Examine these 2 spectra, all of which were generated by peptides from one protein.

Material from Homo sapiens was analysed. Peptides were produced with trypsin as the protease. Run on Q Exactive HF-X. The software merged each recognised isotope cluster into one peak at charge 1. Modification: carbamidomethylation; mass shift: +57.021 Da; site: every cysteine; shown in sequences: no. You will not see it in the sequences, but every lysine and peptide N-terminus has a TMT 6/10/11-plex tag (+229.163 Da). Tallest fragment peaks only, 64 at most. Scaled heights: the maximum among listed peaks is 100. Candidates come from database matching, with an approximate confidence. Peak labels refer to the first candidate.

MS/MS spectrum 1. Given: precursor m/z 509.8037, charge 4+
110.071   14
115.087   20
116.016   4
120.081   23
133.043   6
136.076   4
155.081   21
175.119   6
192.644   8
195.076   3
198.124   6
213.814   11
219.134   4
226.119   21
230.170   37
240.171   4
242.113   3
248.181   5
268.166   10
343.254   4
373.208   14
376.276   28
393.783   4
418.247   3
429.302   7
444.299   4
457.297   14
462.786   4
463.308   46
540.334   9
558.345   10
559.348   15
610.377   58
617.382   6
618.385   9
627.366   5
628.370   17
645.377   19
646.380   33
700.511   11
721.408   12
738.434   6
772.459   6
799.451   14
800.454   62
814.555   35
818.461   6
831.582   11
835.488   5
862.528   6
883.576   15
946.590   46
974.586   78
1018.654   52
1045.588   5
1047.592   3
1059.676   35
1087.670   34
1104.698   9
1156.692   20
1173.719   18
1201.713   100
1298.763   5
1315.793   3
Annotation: 120.081 -> Imm-F | 133.043 -> Imm-C(cam) | 198.124 -> int. PQ-CO | 226.119 -> int. PQ | 230.170 -> cleaved tag | 343.254 -> b1+ | 376.276 -> y1+ | 418.247 -> y5++ | 463.308 -> y2+ | 610.377 -> y3+ | 700.511 -> b2+ | 721.408 -> y4-NH3+ | 738.434 -> y4+ | 814.555 -> b3+ | 818.461 -> y5-NH3+ | 835.488 -> y5+ | 946.590 -> a4+ | 974.586 -> b4+ | 1045.588 -> y7-NH3+ | 1059.676 -> a5+ | 1087.670 -> b5+ | 1173.719 -> a6+ | 1201.713 -> b6+ | 1298.763 -> b7+
Top hit: IKNCLNPQFSK
Certainty: 0.99

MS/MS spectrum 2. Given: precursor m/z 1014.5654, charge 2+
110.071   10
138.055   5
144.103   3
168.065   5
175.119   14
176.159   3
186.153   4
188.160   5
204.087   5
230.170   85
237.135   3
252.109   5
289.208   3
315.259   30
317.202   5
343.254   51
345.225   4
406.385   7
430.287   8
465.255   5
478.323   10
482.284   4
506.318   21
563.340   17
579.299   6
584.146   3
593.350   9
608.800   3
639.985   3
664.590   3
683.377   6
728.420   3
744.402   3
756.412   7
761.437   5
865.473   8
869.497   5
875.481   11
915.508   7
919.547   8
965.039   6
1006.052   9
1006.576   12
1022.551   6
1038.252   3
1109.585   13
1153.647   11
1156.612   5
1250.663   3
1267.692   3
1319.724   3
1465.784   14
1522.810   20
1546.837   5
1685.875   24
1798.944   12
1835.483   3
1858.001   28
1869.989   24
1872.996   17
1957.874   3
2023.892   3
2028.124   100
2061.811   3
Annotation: 110.071 -> Imm-H | 175.119 -> y1+ | 230.170 -> cleaved tag | 237.135 -> int. HV | 252.109 -> int. NH | 315.259 -> a1+ | 343.254 -> b1+ | 345.225 -> y3+ | 465.255 -> y4-NH3+ | 478.323 -> a2+ | 482.284 -> y4+ | 506.318 -> b2+ | 563.340 -> b3+ | 579.299 -> y5-NH3+ | 761.437 -> b5+ | 875.481 -> b6+ | 919.547 -> y8+ | 1006.052 -> precursor-NH3++ | 1006.576 -> y9+ | 1022.551 -> b7+ | 1109.585 -> b8+ | 1153.647 -> y10+ | 1250.663 -> y11-NH3+ | 1267.692 -> y11+ | 1319.724 -> b10+ | 1465.784 -> y13+ | 1522.810 -> y14+ | 1546.837 -> b12+ | 1685.875 -> y15+ | 2028.124 -> precursor+
Top hit: LYGPTNFSPIINHVAR
Certainty: 0.99

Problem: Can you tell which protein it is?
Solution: Copine-3 (CPNE3, O75131).

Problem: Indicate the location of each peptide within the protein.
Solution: IKNCLNPQFSK (51-61), LYGPTNFSPIINHVAR (391-406).

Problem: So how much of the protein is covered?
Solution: The sequence coverage is 27 of 537 residues, equal to 5%.